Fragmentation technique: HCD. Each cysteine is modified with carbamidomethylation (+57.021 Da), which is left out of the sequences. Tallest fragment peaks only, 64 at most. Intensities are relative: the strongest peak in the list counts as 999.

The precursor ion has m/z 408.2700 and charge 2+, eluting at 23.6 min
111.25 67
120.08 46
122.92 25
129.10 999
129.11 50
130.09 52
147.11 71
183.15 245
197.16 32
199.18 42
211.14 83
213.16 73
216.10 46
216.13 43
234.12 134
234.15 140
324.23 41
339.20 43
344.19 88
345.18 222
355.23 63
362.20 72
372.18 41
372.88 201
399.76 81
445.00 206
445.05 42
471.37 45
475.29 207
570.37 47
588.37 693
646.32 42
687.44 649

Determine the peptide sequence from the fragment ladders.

The neutral mass is 814.525 Da for the 2+ precursor at m/z 408.2700.

Reading the y ions from the C-terminus, with water plus a proton (19.018) as the start:
y1 147.11: +128.09 = K
y2 234.15: +87.04 = S
y3 362.20: +128.05 = Q
y4 475.29: +113.09 = L/I
y5 588.37: +113.08 = L/I
y6 687.44: +99.07 = V
Delta (MH+ - last y): 128.09 = K

This spectrum was matched to KVLLQSK, which has a computed mass of 814.528 Da. These steps cannot tell L from I.

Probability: 99%
Ions assigned:
- y1-H2O, 129.10
- y1-NH3, 130.09
- y1, 147.11
- b2-NH3, 211.14
- int(VL), 213.16
- int(QS), 216.10
- y2-H2O, 216.13
- y2, 234.15
- b3-NH3, 324.23
- y3-H2O, 344.19
- y3-NH3, 345.18
- int(LLQ), 355.23
- y3, 362.20
- parent-NH3(2+), 399.76
- y4, 475.29
- y5, 588.37
- y6, 687.44